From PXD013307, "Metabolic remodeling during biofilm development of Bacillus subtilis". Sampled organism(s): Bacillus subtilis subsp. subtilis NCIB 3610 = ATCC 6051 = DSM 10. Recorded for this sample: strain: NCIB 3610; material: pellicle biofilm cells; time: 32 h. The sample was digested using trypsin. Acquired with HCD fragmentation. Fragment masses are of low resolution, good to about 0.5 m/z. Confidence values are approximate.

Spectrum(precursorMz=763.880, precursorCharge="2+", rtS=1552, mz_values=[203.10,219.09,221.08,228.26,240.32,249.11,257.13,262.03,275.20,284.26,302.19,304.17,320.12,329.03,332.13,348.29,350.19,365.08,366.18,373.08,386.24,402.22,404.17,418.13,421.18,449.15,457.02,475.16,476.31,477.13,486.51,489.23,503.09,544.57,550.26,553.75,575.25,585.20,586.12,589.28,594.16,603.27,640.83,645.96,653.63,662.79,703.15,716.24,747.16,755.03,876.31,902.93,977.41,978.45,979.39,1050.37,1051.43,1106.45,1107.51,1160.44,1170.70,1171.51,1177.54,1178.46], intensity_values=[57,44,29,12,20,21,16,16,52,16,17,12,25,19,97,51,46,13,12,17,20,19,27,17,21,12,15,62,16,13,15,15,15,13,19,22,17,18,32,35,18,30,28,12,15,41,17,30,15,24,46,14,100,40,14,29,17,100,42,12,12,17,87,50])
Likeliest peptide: TTFAETC[Carbamidomethyl]LQAEKK
Certainty: very high, 99%
Modified residues: carbamidomethylation on C7
Molecular formula: C65H107N17O23S
Matched intensity: 62%
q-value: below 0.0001
Organism: Bacillus subtilis
Interpreted peaks:
  203.10 b2
  257.13 y2-H2O
  275.20 y2
  332.13 b3-H2O
  350.19 b3
  386.24 y3-H2O
  404.17 y3
  421.18 b4
  475.16 y4
  476.31 y4 isotope
  489.23 y8 2+
  550.26 b5
  553.75 y9 2+
  585.20 y5-H2O
  589.28 y10 2+
  603.27 y5
  662.79 y11 2+
  716.24 y6
  755.03 p-H2O 2+
  876.31 y7
  977.41 y8
  978.45 y8 isotope
  1106.45 y9
  1107.51 y9 isotope
  1160.44 y10-NH3
  1177.54 y10
  1178.46 y10 isotope